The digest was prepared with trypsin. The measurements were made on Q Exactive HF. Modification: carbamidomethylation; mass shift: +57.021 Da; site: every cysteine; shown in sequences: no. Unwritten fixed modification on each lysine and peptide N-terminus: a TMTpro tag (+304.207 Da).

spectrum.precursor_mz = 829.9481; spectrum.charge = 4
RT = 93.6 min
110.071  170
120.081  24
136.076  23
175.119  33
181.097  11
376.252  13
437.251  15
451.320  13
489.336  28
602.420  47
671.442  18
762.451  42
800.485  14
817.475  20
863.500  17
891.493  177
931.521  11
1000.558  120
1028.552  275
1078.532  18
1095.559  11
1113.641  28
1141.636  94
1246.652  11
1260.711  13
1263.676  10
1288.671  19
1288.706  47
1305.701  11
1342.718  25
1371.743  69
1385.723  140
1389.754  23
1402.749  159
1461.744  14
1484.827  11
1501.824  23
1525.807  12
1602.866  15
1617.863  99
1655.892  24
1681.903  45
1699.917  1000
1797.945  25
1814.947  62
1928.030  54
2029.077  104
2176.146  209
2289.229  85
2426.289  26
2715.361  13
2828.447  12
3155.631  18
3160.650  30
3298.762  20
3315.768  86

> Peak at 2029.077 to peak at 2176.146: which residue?
A gap of 147.069 fits phenylalanine (F), residue mass 147.068.

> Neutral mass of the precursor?
Computed: 3315.763 Da. Method: (m/z − 1.00728) × 4.

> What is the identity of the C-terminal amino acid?
The residue is arginine (R).

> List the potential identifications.
1. ALLCEHLFTLDPTVPPLPFREEVYR, confident, 99%

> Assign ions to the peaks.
[(175.119, "y1"), (437.251, "y3"), (1095.559, "y8"), (1305.701, "y10"), (1402.749, "y11"), (1501.824, "y12"), (1602.866, "y13"), (1699.917, "y14"), (1814.947, "y15"), (1928.030, "y16"), (2029.077, "y17"), (2176.146, "y18"), (2289.229, "y19"), (2426.289, "y20"), (2715.361, "y22"), (2828.447, "y23"), (376.252, "b1"), (489.336, "b2"), (602.420, "b3"), (762.451, "b4"), (891.493, "b5"), (1028.552, "b6"), (1141.636, "b7"), (1288.706, "b8"), (1389.754, "b9"), (1617.863, "b11"), (1078.532, "y8-NH3"), (1288.671, "y10-NH3"), (1385.723, "y11-NH3"), (1681.903, "y14-H2O"), (1371.743, "b9-H2O"), (1484.827, "b10-H2O"), (1797.945, "b13-H2O"), (863.500, "a5"), (1000.558, "a6"), (1113.641, "a7"), (1260.711, "a8"), (110.071, "imm H"), (120.081, "imm F"), (136.076, "imm Y")]

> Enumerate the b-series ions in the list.
b1, b2, b3, b4, b5, b6, b7, b8, b9 and b11.